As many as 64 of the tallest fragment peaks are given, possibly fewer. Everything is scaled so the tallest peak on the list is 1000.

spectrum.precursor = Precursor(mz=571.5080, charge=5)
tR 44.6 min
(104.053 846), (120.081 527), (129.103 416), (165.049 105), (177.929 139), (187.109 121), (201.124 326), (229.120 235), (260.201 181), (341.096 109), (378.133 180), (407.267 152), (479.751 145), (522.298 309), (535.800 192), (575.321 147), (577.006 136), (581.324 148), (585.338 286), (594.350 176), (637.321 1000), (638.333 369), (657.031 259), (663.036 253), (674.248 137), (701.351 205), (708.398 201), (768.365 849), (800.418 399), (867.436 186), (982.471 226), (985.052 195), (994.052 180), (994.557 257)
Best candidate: EVKDKIFDLVVEKQSIDVMDDFLK
Chance of being right: 90%
Modifications: none
Precursor error: +5.4 ppm
Matched intensity: 76%
Bond coverage: 10 of 23
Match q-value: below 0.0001
Stretches of unproven order: E1-V2, K3-V10, V11-E12, K13-I16, L23-K24
Labelled peaks: 637.321: y5 | 768.365: y6 | 104.053: immonium M | 120.081: immonium F | 129.103: y1-H2O | 201.124: a2 | 522.298: y4 | 585.338: b10-H2O 2+ | 994.557: b17 2+ iso1 | 663.036: b17 3+ | 229.120: b2 | 982.471: y8 | 708.398: b12 2+ | 985.052: b17-H2O 2+ | 535.800: b9-H2O 2+ | 867.436: y7 | 260.201: y2 | 994.052: b17 2+ | 378.133: int. DDF | 594.350: b10 2+ | 407.267: y3 | 479.751: b8-NH3 2+

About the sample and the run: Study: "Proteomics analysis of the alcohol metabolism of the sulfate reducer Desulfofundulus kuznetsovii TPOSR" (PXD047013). The sample comes from Desulfofundulus sp. TPOSR. Experimental condition: strain: TPOSR (DSM 110707); genome: GCF_011393055.1; material: cells; treatment: lactate (20 mM) as electron donor; time: mid-exponential phase. Cleavage enzyme: trypsin. These are HCD spectra acquired on Orbitrap Exploris 480.